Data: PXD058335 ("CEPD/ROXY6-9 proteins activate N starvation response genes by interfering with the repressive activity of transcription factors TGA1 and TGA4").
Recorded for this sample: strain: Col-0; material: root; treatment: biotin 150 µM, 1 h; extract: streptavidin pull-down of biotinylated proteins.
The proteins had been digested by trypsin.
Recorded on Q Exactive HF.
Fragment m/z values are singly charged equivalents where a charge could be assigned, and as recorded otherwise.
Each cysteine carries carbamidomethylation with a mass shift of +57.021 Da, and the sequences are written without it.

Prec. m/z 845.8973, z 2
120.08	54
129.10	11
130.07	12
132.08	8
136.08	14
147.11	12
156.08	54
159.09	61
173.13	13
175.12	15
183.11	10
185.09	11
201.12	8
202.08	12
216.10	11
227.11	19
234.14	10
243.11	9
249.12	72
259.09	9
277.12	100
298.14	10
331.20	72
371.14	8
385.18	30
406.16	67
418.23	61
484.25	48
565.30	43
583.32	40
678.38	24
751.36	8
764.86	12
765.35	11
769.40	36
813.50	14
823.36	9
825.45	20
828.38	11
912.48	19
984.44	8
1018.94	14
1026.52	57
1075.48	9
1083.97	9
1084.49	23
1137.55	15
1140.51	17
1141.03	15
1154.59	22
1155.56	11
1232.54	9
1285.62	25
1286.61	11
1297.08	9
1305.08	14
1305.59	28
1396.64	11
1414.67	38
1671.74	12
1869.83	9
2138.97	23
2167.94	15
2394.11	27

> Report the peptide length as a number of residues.
14 residues long.

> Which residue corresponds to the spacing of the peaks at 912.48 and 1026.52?
A difference of 114.04 is observed; it matches asparagine (N), residue mass 114.04.

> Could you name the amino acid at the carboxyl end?
It is lysine (K).

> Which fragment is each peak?
y1 at 147.11; y2 at 234.14; y3 at 331.20; y4 at 418.23; y5 at 565.30; y6 at 678.38; y7 at 825.45; y8 at 912.48; y9 at 1026.52; y10 at 1154.59; y11 at 1285.62; y12 at 1414.67; b2 at 277.12; b3 at 406.16; y1-H2O at 129.10; y10-NH3 at 1137.55; a2 at 249.12; internal SP at 185.09; internal NS at 202.08; internal QN at 243.11; internal EE at 259.09; immonium F at 120.08

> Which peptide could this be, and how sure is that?
FEEMQNSFIFSPSK (99%)

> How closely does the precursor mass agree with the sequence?
+5.4 ppm, based on a calculated m/z of 845.8927.